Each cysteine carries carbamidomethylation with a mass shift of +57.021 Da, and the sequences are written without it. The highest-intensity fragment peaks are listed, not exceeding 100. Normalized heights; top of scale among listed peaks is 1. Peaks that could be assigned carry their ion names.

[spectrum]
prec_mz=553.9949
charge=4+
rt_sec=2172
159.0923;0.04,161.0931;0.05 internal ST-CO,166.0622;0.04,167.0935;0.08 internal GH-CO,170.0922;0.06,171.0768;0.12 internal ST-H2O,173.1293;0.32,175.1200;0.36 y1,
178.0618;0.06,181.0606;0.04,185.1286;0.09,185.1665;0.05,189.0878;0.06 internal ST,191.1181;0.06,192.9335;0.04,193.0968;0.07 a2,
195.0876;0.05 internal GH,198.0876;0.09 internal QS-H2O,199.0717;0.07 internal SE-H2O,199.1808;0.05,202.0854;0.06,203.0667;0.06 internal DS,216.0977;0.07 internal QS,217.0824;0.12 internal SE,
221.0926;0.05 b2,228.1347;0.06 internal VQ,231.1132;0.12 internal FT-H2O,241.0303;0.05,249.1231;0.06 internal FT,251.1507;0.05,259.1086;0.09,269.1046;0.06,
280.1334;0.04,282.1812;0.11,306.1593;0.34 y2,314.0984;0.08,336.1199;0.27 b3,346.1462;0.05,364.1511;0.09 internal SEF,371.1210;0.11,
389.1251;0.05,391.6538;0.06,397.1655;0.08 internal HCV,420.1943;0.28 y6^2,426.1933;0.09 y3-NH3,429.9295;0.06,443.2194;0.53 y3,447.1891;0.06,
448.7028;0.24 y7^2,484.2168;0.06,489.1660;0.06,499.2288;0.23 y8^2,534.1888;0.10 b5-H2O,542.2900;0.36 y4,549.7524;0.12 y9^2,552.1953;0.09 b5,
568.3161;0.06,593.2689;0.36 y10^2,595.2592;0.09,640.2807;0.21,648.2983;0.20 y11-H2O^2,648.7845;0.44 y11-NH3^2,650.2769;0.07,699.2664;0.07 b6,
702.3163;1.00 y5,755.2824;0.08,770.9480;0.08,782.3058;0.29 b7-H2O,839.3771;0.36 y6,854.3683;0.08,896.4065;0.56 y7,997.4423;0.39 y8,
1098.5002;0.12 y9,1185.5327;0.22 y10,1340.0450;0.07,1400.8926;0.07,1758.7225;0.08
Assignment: YGDSEFTVQSTTGHCVHMR selected as M+1
Est. probability: 90%
Monoisotopic mass: 2210.9473 Da
Intensity explained: 75%
Bond coverage: 14 of 18
Protein: Heterogeneous nuclear ribonucleoprotein F (HNRNPF, P52597)
Protein positions: 276-294

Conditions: The origin of the sample is Homo sapiens. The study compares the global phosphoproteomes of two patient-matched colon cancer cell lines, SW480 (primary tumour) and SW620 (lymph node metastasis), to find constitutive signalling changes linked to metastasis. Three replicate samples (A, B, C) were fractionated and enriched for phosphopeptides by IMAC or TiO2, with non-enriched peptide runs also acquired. Recorded for this sample: material: cultured colon cancer cells; method: Q Exactive LC-MS/MS. Protease for the digest: trypsin. Peptide fragmentation: HCD.